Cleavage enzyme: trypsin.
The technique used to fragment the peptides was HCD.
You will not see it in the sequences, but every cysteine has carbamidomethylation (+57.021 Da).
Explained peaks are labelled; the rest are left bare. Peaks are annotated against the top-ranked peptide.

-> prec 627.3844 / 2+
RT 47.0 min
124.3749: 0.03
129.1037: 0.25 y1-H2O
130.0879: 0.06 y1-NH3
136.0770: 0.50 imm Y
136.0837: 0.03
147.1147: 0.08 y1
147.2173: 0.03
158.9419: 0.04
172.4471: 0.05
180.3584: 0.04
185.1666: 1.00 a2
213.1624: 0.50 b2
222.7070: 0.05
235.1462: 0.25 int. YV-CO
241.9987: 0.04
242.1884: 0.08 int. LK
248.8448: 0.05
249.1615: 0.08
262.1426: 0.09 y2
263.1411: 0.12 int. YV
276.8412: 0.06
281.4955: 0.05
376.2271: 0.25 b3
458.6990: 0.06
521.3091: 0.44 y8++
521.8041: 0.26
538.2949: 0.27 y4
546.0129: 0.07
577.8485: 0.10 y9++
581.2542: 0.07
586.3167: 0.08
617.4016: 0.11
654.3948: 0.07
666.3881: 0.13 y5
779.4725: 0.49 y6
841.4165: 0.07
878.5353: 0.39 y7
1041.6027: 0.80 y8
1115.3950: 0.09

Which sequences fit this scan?
VLYVLKLYDK - 99%

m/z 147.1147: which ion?
The identity of the m/z 147.1147 peak is y1: the last residue (K), charge 1+.